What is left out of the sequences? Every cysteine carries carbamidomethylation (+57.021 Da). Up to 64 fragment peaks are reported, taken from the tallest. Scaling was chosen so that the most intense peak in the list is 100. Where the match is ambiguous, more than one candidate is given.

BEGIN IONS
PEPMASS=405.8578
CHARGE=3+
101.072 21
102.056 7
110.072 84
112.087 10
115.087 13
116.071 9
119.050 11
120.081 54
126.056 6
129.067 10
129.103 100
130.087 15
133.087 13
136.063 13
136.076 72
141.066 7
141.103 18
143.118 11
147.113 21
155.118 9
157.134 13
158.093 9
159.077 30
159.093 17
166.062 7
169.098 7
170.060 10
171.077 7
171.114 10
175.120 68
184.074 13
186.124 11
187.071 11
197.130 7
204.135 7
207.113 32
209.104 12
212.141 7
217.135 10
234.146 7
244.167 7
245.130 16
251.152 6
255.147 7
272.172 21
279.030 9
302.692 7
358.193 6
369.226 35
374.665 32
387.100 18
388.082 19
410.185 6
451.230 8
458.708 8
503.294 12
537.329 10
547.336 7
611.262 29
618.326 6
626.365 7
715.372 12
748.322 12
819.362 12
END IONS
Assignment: DAIPAHCFER
How sure: 0.99
Mods: only the fixed ones | Calculated monoisotopic mass: 1214.5502 Da | Intensity explained: 34% | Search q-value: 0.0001 | Protein match: Delta-12 fatty acid desaturase (ods, Q7S463) | Position in protein: 88-97 | Protein's organism: Neurospora crassa
Interpreted peaks: Imm-E at 102.056; Imm-H at 110.072; Imm-R-NH3 at 112.087; Imm-F at 120.081; y(1)-NH3 at 158.093; a(2) at 159.077; y(1) at 175.120; b(2) at 187.071; y(5) 2+ at 374.665; y(6) 2+ at 410.185; y(3) at 451.230; y(7) 2+ at 458.708; y(4) at 611.262; y(5) at 748.322; y(6) at 819.362

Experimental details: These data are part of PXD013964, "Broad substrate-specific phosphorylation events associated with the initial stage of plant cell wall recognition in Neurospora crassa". The sample comes from Neurospora crassa. The sample: strain: FGSC 2489; genotype: wild type; medium: Vogel's salts, pre-grown on 2% sucrose; treatment: cellobiose; dose: 0.5%; time: 2 minute; extract: IMAC phosphopeptide enrichment. Digestion of the proteins employed trypsin. Which instrument? Q Exactive.